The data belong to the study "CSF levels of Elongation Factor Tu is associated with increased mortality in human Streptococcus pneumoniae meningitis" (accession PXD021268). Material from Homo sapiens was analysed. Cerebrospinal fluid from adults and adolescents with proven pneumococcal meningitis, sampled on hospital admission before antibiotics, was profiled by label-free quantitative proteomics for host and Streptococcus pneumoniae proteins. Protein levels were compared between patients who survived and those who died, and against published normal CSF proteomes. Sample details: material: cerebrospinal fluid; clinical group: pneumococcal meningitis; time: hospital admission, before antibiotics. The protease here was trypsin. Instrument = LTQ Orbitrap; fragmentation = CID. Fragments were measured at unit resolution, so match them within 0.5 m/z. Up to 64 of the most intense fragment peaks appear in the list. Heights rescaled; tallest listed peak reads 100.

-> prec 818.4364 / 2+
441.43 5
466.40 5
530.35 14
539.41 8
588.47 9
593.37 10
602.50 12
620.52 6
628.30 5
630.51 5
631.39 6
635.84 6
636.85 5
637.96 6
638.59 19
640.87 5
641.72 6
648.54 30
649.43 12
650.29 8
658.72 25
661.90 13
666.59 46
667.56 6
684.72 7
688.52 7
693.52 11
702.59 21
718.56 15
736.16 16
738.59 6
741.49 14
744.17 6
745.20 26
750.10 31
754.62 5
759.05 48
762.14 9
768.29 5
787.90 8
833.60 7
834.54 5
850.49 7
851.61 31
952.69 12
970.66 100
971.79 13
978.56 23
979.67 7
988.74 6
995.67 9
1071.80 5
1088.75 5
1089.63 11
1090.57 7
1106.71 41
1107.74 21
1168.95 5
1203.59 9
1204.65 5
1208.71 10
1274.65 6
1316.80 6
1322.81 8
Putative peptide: LSINTHPSQKPLSIT (prob. 0.99)
Modified residues: none
Molecular formula: C72H122N20O23
Intensity explained: 57%
Backbone bonds with an ion: 13 of 14
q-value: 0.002
Protein match: Complement C3 (C3, P01024)
Protein positions: 409-423
Residues whose order the peaks leave open: P7-S8
Ions assigned: y5 = 530.35; y9 = 970.66; y10 = 1107.74; y11 = 1208.71; y12 = 1322.81; y12²⁺ = 661.90; y13²⁺ = 718.56; y14²⁺ = 762.14; b6 = 666.59; b8 = 850.49; b9 = 978.56; b10 = 1106.71; b11²⁺ = 602.50; b12 = 1316.80; b13²⁺ = 702.59; b14²⁺ = 759.05; y9-H2O = 952.69; b6-H2O = 648.54; b8-NH3 = 833.60; b10-H2O = 1088.75; b10-NH3 = 1089.63; b6 isotope = 667.56; y9 isotope = 971.79; b9 isotope = 979.67; b10-NH3 isotope = 1090.57